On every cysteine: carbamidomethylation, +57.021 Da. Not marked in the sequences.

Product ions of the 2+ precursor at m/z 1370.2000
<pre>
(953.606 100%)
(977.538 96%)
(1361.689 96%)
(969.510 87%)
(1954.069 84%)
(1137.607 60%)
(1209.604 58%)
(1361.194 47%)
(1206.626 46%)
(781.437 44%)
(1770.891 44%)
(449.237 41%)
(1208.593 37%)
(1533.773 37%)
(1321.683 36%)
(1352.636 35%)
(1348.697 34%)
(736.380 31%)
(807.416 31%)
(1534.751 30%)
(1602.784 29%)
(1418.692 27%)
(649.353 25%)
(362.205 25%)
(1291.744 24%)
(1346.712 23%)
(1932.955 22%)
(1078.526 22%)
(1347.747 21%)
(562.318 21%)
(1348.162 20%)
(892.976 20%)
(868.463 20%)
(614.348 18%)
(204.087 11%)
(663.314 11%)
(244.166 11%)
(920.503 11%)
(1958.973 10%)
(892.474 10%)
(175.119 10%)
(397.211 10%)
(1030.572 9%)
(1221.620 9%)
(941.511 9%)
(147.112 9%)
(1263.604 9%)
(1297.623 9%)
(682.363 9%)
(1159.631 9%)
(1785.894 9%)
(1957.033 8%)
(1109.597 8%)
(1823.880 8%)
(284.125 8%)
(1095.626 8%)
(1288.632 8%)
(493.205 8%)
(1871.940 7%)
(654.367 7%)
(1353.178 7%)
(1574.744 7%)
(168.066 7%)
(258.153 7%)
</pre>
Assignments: 1361.689: p-NH3^2 | 969.510: b(9) | 1137.607: b(11) | 1361.194: p-H2O^2 | 1206.626: y(12) | 781.437: b(7) | 1770.891: y(18) | 449.237: y(4) | 1533.773: b(15) | 1321.683: b(13) | 736.380: y(7) | 807.416: y(8) | 1602.784: y(16) | 1418.692: y(14) | 649.353: y(6) | 362.205: y(3) | 1932.955: b(19) | 562.318: y(5) | 868.463: b(8) | 920.503: y(9) | 1958.973: y(20) | 1030.572: y(10)-H2O | 941.511: a(9) | 147.112: y(1) | 682.363: b(6) | 1109.597: a(11) | 284.125: int PDA | 1288.632: b(26)-NH3^2 | 1871.940: y(19) | 654.367: a(6) | 258.153: b(2)
Call: RTPNNVVSTPAPSPDASQLASSLSSQK (very high)
Mods: none
Precursor mass error: +0.7 ppm
Cleavages seen: 16 of 26
Observed mass: 2738.385 Da

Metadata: The sample material stems from Homo sapiens. Sample conditions: material: cells; extract: HLA class I bound peptides (immunoprecipitation); fraction: SCX fraction 2. Fragmentation: HCD.